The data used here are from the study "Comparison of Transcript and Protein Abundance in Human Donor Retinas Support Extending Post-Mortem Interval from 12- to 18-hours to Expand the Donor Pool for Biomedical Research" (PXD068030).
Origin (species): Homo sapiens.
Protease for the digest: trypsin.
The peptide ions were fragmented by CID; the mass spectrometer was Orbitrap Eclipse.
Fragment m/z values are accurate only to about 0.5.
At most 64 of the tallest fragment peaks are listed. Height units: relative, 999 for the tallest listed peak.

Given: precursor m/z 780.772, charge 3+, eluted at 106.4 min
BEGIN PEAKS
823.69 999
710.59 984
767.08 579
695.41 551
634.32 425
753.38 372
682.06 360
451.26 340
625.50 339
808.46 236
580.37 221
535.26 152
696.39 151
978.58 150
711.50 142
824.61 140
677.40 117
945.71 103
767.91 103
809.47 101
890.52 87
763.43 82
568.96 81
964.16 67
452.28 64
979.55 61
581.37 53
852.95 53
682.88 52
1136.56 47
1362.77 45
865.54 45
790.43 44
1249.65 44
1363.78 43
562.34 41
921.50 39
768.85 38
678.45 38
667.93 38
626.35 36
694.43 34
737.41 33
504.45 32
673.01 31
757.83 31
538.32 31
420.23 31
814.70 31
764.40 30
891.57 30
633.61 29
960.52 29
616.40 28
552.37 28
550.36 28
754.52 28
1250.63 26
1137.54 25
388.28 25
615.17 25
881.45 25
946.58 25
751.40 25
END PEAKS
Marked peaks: {"451.26": "y1", "452.28": "y1 iso1", "562.34": "y2-H2O", "568.96": "b7^2", "580.37": "y2", "581.37": "y2 iso1", "616.40": "b8-H2O^2", "625.50": "b8^2", "677.40": "y3-H2O", "682.06": "b9^2", "695.41": "y3", "696.39": "y3 iso1", "710.59": "b10^2", "767.08": "b11^2", "790.43": "y4-H2O", "808.46": "y4", "809.47": "y4 iso1", "823.69": "b12^2", "921.50": "y5", "945.71": "b14^2", "960.52": "y6-H2O", "978.58": "y6", "1136.56": "b7", "1137.54": "b7 iso1", "1249.65": "b8", "1250.63": "b8 iso1", "1362.77": "b9", "1363.78": "b9 iso1"}
Best match: [TMTpro]-YFYTGAEILGLIDEK[TMTpro] - near certain, 99%
Explained intensity: 70%
Backbone bonds with an ion: 8 of 14
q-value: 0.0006
Protein: Spectrin beta chain, erythrocytic (SPTB, P11277)
Species: Homo sapiens
Neutral mass: 2339.294 Da
Order not shown by the fragments: Y1-E7